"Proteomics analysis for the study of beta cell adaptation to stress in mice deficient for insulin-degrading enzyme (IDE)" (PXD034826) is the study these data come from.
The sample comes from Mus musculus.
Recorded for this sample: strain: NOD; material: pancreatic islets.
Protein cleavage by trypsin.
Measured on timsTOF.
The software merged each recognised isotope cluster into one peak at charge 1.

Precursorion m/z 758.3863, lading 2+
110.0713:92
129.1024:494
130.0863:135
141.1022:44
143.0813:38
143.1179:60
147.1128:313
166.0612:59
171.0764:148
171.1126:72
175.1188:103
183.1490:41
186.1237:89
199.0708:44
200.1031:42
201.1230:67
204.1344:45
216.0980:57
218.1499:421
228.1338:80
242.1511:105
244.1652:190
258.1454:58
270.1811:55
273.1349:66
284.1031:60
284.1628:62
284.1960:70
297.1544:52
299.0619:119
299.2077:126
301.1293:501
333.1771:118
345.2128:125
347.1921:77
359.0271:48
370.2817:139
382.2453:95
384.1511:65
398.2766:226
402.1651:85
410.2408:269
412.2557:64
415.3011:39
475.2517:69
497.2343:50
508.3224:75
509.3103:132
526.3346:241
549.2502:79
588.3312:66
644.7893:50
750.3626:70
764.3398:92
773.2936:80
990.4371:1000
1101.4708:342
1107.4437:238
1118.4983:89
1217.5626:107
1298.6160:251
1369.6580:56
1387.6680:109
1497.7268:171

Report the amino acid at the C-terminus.
K, lysine.

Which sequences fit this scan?
KGLVQPESQSEDAK
Estimated confidence: high, 99%

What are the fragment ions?
y1-H2O at 129.1024, y1-NH3 at 130.0863, GL-CO internal at 143.1179, y1 at 147.1128, GL internal at 171.1126, b2 at 186.1237, y2-NH3 at 201.1230, SQ internal at 216.0980, y2 at 218.1499, VQ internal at 228.1338, GLV internal at 270.1811, b3 at 299.2077, y3 at 333.1771, a4 at 370.2817, b4 at 398.2766, b5-H2O at 508.3224, b5-NH3 at 509.3103, b5 at 526.3346, y5 at 549.2502, y7 at 764.3398, y9 at 990.4371, y10-NH3 at 1101.4708, y10 at 1118.4983, y11 at 1217.5626, b12 at 1298.6160, b13 at 1369.6580, y13 at 1387.6680

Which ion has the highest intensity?
m/z: 990.4371 | Ion: y9 | Description: the last 9 residues (PESQSEDAK), charge 1+

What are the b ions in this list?
b2, b3, b4, b5, b12 and b13.

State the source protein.
Transport and Golgi organization protein 1 homolog (Mia3, Q8BI84), residues 461 to 474.